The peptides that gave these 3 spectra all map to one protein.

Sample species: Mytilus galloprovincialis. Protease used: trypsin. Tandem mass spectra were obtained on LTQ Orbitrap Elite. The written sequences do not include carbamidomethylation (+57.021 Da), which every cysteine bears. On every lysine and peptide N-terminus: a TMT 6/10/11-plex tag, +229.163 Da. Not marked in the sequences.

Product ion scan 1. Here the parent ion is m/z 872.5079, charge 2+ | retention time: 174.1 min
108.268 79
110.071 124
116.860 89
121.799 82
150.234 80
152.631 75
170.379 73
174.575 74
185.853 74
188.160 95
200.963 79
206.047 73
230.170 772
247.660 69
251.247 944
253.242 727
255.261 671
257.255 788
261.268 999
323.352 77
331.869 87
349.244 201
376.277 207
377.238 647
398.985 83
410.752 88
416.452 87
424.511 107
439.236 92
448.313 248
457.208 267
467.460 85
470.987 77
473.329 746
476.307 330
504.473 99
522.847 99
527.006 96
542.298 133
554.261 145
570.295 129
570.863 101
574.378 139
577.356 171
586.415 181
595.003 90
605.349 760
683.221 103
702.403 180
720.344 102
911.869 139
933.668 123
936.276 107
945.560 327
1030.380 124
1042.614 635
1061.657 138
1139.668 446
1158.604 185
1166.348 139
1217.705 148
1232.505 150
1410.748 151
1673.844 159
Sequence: FVEPPPFDLPK [99%]
Peak labels: 230.170: whole tag, 605.349: b3, 473.329: y2, 377.238: b1, 1042.614: y7, 1139.668: y8, 476.307: b2, 945.560: y6, 457.208: int(PPFD), 448.313: a2, 376.277: y1, 349.244: a1, 1158.604: b8, 586.415: y3, 702.403: b4, 577.356: a3, 554.261: int(PPPFD), 570.295: int(PPFDL), 439.236: int(PPPF)

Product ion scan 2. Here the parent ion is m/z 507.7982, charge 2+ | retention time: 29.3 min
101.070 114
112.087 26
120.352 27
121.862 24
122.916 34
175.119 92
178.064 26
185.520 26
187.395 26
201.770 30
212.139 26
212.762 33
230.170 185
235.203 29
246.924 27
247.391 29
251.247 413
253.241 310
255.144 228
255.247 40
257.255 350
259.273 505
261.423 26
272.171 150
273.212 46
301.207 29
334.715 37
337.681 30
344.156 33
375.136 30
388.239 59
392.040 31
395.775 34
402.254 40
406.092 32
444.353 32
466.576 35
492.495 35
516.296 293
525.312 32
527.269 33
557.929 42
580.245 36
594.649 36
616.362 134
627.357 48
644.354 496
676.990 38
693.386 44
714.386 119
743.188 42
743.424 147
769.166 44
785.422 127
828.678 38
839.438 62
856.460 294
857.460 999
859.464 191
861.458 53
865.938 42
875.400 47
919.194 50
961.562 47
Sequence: ASQQVPR [98%]
Peak labels: 644.354: b4, 516.296: b3, 255.144: y2-NH3, 230.170: whole tag, 272.171: y2, 743.424: b5, 616.362: a4, 714.386: y6, 101.070: immonium Q, 175.119: y1, 388.239: b2, 627.357: y5, 273.212: a1, 344.156: int(SQQ), 301.207: b1, 112.087: immonium R-NH3

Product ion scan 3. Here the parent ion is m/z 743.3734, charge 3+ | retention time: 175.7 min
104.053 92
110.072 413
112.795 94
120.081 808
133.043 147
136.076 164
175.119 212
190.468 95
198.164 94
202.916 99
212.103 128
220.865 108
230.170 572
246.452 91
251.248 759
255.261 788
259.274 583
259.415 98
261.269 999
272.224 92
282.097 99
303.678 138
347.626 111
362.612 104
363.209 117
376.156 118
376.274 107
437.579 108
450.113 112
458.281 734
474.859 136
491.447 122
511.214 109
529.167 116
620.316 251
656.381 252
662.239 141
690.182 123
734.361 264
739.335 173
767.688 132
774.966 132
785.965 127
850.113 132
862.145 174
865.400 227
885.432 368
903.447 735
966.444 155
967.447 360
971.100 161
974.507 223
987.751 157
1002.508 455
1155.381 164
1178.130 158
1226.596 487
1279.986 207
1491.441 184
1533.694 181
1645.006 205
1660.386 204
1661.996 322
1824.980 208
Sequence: LDPTCSVFITMNPGYAGR [99%]
Peak labels: 120.081: immonium F, 903.447: b6, 458.281: b2, 230.170: whole tag, 1226.596: y11, 1002.508: b7, 885.432: b6-H2O, 734.361: y7, 656.381: b4, 620.316: y6, 865.400: y8, 175.119: y1, 136.076: immonium Y, 966.444: y9, 133.043: immonium C(cam), 104.053: immonium M

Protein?
Dynein heavy chain, axonemal (MGAL_10B002920, A0A8B6BVQ6).